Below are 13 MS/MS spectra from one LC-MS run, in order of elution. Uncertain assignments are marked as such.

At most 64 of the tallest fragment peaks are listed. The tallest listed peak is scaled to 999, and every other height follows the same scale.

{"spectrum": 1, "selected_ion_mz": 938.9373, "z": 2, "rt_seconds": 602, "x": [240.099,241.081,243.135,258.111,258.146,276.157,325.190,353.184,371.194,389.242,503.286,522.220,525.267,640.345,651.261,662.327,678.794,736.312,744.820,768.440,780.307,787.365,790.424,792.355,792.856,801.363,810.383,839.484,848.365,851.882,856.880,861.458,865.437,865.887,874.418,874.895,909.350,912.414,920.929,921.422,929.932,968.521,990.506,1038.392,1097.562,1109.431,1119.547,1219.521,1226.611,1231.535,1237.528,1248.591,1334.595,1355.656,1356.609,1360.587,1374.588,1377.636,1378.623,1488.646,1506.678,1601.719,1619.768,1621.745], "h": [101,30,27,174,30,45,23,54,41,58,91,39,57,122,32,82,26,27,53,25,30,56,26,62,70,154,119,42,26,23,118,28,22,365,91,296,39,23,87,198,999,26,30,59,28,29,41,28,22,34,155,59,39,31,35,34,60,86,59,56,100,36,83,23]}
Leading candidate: unidentified

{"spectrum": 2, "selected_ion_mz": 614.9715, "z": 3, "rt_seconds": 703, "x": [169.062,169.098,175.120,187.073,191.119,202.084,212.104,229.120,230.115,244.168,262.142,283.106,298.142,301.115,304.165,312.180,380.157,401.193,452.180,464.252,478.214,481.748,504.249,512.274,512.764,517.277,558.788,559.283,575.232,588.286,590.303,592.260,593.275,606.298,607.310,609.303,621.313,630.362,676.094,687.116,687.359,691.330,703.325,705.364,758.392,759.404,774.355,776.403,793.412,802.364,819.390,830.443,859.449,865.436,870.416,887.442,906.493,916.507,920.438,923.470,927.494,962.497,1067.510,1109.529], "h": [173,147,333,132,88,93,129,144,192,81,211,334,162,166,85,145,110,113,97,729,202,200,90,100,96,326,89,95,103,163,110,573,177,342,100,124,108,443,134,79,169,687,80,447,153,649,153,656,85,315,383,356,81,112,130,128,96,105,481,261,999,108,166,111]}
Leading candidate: K(me)TC(cam)TTVAFTQVNSEDK - 85%
Peak labels:
262.142	y2
478.214	y4
592.260	y5
691.330	y6
819.390	y7
920.438	y8
1067.510	y9
244.168	b2
606.298	b5
705.364	b6
776.403	b7
923.470	b8
512.764	b9^2+
575.232	y5-17
802.364	y7-17
401.193	y7-18^2+
588.286	b5-18
687.359	b6-18
758.392	b7-18
504.249	b9-17^2+
609.303	parent-17^3+
202.084	NS internal
212.104	TQ-18 internal
230.115	TQ internal

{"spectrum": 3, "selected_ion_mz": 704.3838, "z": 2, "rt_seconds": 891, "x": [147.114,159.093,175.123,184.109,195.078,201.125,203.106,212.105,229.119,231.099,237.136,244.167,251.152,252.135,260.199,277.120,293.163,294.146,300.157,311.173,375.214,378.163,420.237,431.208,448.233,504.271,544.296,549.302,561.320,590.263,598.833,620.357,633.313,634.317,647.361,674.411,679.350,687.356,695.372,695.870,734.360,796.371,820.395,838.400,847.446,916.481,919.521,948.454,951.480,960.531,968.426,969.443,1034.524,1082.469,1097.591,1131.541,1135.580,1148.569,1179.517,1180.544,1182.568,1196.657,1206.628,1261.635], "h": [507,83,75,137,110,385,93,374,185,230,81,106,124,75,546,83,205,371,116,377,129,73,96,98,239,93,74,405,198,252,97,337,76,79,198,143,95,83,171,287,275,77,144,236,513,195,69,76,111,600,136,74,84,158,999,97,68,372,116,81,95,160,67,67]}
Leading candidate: NPVHLITEEDLK - 99%
Peak labels:
147.114	y1
260.199	y2
504.271	y4
633.313	y5
734.360	y6
847.446	y7
960.531	y8
1097.591	y9
549.302	y9^2+
1196.657	y10
598.833	y10^2+
647.361	y11^2+
212.105	b2
311.173	b3
448.233	b4
561.320	b5
1148.569	b10
195.078	b2-17
293.163	b3-18
294.146	b3-17
431.208	b4-17
544.296	b5-17
1131.541	b10-17
184.109	a2
420.237	a4
695.372	parent-18^2+
695.870	parent-17^2+
201.125	DL-28 internal
203.106	TE-28 internal
229.119	DL internal
231.099	TE internal
237.136	VH internal
251.152	HL internal

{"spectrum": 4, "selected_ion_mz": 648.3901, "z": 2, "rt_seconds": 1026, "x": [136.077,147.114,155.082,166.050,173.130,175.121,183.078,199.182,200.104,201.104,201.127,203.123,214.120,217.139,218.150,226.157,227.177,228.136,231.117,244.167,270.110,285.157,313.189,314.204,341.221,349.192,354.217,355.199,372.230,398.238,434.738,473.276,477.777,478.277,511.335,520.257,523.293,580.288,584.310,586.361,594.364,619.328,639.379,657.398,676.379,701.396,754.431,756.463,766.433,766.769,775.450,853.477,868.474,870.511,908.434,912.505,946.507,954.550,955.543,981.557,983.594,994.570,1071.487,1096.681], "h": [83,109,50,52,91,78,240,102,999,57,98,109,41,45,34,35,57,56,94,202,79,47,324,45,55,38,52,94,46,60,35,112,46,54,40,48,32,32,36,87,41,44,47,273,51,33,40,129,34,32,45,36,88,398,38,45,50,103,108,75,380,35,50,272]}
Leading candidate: unassigned

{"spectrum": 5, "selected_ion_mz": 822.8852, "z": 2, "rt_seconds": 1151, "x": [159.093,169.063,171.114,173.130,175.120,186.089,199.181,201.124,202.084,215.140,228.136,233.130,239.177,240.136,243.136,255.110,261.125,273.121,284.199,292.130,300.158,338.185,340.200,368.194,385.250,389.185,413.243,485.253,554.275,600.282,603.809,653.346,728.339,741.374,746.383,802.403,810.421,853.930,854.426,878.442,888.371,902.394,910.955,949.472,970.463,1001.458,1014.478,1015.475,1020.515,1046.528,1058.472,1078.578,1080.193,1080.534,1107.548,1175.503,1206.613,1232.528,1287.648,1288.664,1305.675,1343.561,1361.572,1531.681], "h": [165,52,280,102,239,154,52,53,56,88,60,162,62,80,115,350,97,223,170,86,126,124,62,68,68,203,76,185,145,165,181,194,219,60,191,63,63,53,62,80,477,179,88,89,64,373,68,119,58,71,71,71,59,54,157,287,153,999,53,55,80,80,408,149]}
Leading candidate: IGLEGC(pam)LC(cam)QDFYR - 90%
Peak labels:
175.120	y1
338.185	y2
485.253	y3
600.282	y4
728.339	y5
888.371	y6
1001.458	y7
1175.503	y8
1232.528	y9
1361.572	y10
1531.681	y12
171.114	b2
284.199	b3
413.243	b4
1343.561	y10-18
385.250	a4
215.140	LE-28 internal
243.136	LE internal
300.158	GLE internal

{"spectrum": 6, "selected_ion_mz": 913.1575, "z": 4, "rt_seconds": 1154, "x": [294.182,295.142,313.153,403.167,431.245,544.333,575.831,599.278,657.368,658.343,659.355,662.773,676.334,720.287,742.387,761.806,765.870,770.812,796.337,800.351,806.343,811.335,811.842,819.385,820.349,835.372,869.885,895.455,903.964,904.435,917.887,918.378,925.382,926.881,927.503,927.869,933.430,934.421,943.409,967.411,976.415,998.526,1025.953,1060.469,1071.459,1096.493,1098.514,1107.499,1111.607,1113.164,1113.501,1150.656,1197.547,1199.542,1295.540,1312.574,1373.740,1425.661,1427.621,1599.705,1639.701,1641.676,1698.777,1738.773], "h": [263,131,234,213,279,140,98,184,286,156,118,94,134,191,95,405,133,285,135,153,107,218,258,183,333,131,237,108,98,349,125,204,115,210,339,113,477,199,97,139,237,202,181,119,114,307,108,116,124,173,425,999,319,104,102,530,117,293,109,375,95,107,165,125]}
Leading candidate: SPQPPVEEEDEHFDDTVVC(pam)LDTYNC(cam)DLHFK - 40%
Peak labels:
294.182	y2
431.245	y3
544.333	y4
659.355	y5
819.385	y6
933.430	y7
1096.493	y8
1197.547	y9
599.278	y9^2+
1312.574	y10
1425.661	y11
1599.705	y12
800.351	y12^2+
1698.777	y13
1113.164	y27^3+
313.153	b3
926.881	b16^2+
976.415	b17^2+
1025.953	b18^2+
1295.540	y10-17
295.142	b3-18
917.887	b16-18^2+
918.378	b16-17^2+
967.411	b17-18^2+
403.167	C(pam)LD internal
1113.501	y27^3+ isotope

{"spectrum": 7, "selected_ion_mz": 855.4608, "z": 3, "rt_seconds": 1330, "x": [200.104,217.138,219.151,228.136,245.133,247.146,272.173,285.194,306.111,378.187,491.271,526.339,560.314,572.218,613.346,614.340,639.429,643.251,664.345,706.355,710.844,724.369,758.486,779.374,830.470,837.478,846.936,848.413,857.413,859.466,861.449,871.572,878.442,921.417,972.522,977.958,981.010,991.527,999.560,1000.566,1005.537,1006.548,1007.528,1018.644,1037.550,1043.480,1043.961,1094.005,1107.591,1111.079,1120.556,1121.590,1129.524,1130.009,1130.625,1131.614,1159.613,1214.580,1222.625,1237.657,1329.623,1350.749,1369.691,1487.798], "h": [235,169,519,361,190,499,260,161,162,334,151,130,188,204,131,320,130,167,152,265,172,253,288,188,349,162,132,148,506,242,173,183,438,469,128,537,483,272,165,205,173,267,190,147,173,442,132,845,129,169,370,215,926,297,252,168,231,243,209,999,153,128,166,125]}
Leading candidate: FVMLLPSSTHTIPFYPNPLHPR - 90%
Peak labels:
272.173	y2
830.470	y7
1237.657	y10
1350.749	y11
981.010	y17^2+
1037.550	y18^2+
1159.613	y20^2+
247.146	b2
378.187	b3
491.271	b4
219.151	a2

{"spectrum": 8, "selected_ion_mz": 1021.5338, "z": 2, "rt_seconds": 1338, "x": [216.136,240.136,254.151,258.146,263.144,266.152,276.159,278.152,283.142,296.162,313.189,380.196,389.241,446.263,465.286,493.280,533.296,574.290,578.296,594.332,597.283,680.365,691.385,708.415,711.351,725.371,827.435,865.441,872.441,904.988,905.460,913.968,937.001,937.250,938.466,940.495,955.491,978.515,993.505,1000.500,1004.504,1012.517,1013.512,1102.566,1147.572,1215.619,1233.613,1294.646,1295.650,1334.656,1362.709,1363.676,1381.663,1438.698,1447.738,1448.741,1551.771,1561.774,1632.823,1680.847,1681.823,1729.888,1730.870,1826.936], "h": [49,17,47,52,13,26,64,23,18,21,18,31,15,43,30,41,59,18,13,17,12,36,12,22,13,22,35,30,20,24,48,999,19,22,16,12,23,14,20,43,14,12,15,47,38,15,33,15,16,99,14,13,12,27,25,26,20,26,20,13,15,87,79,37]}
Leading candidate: SKPPANITMFQFFSGIEK - 99%
Peak labels:
276.159	y2
389.241	y3
446.263	y4
533.296	y5
680.365	y6
827.435	y7
955.491	y8
1102.566	y9
1233.613	y10
1334.656	y11
1447.738	y12
1561.774	y13
1632.823	y14
1729.888	y15
865.441	y15^2+
1826.936	y16
913.968	y16^2+
216.136	b2
313.189	b3
708.415	b7
940.495	b9
1215.619	b11
1362.709	b12
258.146	y2-18
938.466	y8-17
905.460	y16-17^2+
296.162	b3-17
578.296	b6-17
691.385	b7-17
1012.517	parent-18^2+
266.152	PPA internal
283.142	PAN internal
380.196	PPAN internal
493.280	PPANI internal
594.332	PPANIT internal
1448.741	y12 isotope

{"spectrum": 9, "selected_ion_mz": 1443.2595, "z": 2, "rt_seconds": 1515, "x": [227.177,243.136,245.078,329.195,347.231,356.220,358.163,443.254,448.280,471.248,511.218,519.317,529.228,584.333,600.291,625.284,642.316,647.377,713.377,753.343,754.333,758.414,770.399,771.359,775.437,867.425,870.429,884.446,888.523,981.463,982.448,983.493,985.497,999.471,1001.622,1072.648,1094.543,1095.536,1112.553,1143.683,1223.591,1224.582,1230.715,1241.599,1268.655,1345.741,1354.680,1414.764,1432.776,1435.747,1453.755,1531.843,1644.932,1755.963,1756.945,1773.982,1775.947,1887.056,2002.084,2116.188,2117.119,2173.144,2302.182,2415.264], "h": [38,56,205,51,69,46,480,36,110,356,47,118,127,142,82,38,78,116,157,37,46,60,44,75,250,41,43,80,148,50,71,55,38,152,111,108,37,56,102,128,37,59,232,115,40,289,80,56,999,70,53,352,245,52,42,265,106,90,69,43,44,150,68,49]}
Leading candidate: DELILEGNDIELVSN(deam)SAALIQQATTVK - 99%
Peak labels:
347.231	y3
448.280	y4
519.317	y5
647.377	y6
775.437	y7
888.523	y8
1072.648	y10
1143.683	y11
1230.715	y12
1345.741	y13
1432.776	y14
1531.843	y15
1644.932	y16
1773.982	y17
1887.056	y18
2002.084	y19
2173.144	y21
2302.182	y22
2415.264	y23
245.078	b2
358.163	b3
471.248	b4
584.333	b5
713.377	b6
770.399	b7
884.446	b8
999.471	b9
1112.553	b10
1241.599	b11
1354.680	b12
1453.755	b13
758.414	y7-17
1414.764	y14-18
1755.963	y17-18
1756.945	y17-17
981.463	b9-18
982.448	b9-17
1094.543	b10-18
1095.536	b10-17
1223.591	b11-18
1224.582	b11-17
1435.747	b13-18
443.254	a4
227.177	LI internal
243.136	EL internal
356.220	ELI internal

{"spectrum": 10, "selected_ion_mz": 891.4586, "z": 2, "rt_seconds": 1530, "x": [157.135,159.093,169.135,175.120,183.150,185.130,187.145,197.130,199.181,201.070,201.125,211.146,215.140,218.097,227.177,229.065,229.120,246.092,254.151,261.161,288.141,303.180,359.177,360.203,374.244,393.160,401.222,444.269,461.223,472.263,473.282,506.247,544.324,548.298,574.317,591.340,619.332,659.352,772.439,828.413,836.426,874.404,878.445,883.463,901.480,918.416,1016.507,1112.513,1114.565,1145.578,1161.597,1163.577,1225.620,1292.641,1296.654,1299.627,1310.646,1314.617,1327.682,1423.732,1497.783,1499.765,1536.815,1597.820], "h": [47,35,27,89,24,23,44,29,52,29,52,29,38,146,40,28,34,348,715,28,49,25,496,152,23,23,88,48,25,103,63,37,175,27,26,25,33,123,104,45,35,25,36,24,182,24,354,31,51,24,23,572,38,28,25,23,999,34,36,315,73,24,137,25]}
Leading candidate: AC(pam)LIFFDEIDAIGGAR - 75%
Peak labels:
175.120	y1
303.180	y3
360.203	y4
473.282	y5
544.324	y6
659.352	y7
772.439	y8
901.480	y9
1016.507	y10
1163.577	y11
1310.646	y12
1423.732	y13
1536.815	y14
246.092	b2
359.177	b3
472.263	b4
619.332	b5
883.463	y9-18
1292.641	y12-18
218.097	a2
444.269	a4
591.340	a5
157.135	AI-28 internal
185.130	AI internal
199.181	LI-28 internal
201.125	ID-28 internal
227.177	LI internal
229.120	ID internal
261.161	IF internal
288.141	C(pam)L internal
374.244	LIF internal
401.222	C(pam)LI internal
548.298	C(pam)LIF internal

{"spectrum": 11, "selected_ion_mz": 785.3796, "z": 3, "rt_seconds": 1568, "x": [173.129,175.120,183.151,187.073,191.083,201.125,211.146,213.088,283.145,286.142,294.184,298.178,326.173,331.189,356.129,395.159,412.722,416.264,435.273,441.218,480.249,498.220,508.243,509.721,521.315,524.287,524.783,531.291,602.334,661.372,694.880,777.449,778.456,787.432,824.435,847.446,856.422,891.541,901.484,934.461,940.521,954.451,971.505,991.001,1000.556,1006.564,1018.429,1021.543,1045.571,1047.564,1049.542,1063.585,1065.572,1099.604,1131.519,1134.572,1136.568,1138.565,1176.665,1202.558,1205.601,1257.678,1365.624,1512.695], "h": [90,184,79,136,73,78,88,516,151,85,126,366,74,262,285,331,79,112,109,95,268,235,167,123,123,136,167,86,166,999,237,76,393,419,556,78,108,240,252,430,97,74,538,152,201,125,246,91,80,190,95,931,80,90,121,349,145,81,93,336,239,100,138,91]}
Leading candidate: EPM(ox)IGVNQELAYFYPELFR + a sodium ion in place of a proton (+21.982 Da) (site open) - 90%
Peak labels:
175.120	y1
435.273	y3
661.372	y5
331.189	y5^2+
824.435	y6
412.722	y6^2+
971.505	y7
1134.572	y8
1205.601	y9
856.422	y13^2+
934.461	y15^2+
991.001	y16^2+
356.129	b3-18
480.249	b5-64
1018.429	b9-18
1131.519	b10-18
1202.558	b11-18
1365.624	b12-18
1512.695	b13-18

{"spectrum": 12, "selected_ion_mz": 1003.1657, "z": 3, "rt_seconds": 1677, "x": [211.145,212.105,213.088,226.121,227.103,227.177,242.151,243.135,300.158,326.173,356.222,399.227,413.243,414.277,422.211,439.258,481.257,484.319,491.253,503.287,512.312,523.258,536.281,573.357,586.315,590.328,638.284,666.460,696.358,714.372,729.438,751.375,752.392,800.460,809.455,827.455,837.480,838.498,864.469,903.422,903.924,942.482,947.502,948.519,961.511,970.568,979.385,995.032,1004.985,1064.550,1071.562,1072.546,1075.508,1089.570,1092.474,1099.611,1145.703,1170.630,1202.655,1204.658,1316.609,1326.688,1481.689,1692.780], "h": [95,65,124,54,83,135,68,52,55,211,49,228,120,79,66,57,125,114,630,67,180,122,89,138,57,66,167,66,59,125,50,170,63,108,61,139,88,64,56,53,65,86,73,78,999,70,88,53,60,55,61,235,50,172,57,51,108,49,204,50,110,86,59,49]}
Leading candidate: LLEETQLDMNEFDNLLQPIIDTC(pam)TK - 75%
Peak labels:
422.211	y3
523.258	y4
638.284	y5
751.375	y6
961.511	y8
481.257	y8^2+
1089.570	y9
1202.655	y10
227.177	b2
356.222	b3
586.315	b5
714.372	b6
827.455	b7
942.482	b8
1316.609	b11
1071.562	y9-18
1072.546	y9-17
536.281	y9-18^2+
696.358	b6-18
809.455	b7-18
211.145	PI internal
226.121	QP internal
242.151	QL internal
243.135	LE internal
439.258	PIID internal

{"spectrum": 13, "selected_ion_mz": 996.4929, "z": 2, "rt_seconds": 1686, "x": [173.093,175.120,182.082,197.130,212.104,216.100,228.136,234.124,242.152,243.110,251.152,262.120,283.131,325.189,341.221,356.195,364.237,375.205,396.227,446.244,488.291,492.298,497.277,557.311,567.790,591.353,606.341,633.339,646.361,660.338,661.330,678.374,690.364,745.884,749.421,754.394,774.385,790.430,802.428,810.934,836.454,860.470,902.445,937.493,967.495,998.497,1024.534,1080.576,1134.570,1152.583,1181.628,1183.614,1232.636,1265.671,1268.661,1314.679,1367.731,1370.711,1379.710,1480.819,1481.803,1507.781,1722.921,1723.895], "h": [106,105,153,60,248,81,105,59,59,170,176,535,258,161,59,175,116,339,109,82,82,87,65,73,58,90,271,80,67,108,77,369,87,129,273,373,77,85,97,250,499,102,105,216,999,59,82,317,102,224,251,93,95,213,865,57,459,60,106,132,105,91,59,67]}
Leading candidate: FNIIASLYDYNPNLATY - 85%
Peak labels:
182.082	y1
283.131	y2
262.120	b2
375.205	b3
488.291	b4
646.361	b6
660.338	y6-18
661.330	y6-17
774.385	y7-18
234.124	a2

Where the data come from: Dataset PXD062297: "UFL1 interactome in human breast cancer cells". The sample comes from Homo sapiens. The study seeks binding partners of UFL1 in breast cancer cells. Flag-tagged UFL1 was pulled down from MG132-treated MDA-MB-231 cells and co-precipitated proteins identified by mass spectrometry. Sample conditions: strain: MDA-MB-231; material: cells; genotype: stable expression of Flag-UFL1; treatment: MG132; anti-Flag pull-down of Flag-UFL1; time: 6 h MG132; extract: anti-Flag immunoprecipitate, in-gel tryptic digest. The digesting enzyme was trypsin. How were the spectra acquired? On Q Exactive, using HCD.